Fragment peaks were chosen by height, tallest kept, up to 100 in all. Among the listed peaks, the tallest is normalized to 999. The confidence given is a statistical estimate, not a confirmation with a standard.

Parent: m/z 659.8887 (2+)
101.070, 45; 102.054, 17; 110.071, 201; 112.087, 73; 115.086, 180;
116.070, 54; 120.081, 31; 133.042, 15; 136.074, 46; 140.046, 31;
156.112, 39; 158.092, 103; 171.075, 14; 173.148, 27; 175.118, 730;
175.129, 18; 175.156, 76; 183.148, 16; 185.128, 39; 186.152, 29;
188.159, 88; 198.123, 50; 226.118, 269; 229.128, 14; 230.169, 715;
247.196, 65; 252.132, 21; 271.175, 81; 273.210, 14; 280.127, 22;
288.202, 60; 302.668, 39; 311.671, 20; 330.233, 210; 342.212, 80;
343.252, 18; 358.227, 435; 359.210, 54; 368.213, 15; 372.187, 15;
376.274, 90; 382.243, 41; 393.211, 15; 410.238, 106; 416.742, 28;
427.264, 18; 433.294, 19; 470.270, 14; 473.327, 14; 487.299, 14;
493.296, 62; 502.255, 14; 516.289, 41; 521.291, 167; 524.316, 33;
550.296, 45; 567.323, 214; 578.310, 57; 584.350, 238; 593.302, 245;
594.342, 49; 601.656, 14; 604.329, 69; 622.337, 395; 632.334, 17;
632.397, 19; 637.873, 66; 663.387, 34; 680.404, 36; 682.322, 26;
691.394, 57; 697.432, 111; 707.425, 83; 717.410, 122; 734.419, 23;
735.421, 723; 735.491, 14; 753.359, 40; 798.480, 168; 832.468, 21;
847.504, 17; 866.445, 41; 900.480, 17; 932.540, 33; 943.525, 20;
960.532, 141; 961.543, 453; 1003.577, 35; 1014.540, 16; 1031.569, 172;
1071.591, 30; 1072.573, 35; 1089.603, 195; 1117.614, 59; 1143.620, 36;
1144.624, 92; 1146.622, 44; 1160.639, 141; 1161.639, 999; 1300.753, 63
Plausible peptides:
#1 [+229.1629]-QYTLPQAIR (99%)
Modifications: a TMT 6/10/11-plex tag on the N-terminus | Monoisotopic mass: 1317.7608 Da | Mass error: +1.6 ppm | Matched intensity: 62% | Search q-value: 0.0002 | Protein: Gamma-glutamyltransferase (NEMVEDRAFT_v1g112072, A7SBB1) | Residues: 484-492 | Taxon: Nematostella vectensis | Neutral mass: 1317.763 Da | Residues whose order the peaks leave open: none
Assignments:
ion	m/z
immonium Q	101.070
immonium R-NH3	112.087
immonium Y	136.074
y1-NH3	158.092
y1	175.118
int(AI)	185.128
int(PQ-CO)	198.123
int(PQ)	226.118
tag ion	230.169
y2-NH3	271.175
y2	288.202
a1	330.233
y3-NH3	342.212
b1	358.227
int(LPQA)	410.238
y4-NH3	470.270
y4	487.299
a2	493.296
b2	521.291
y5-NH3	567.323
y5	584.350
a3	594.342
b3-H2O	604.329
b3	622.337
y6-NH3	680.404
y6	697.432
a4	707.425
b4-H2O	717.410
b4	735.421
y7	798.480
b5	832.468
a6	932.540
b6	960.532
y8	961.543
a7	1003.577
b7-NH3	1014.540
b7	1031.569

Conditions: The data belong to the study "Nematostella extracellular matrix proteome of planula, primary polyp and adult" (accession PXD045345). The specimen is from Nematostella vectensis. Conditions of this sample: material: decellularized mesoglea (extracellular matrix). Protease used: trypsin. Data were collected on Q Exactive.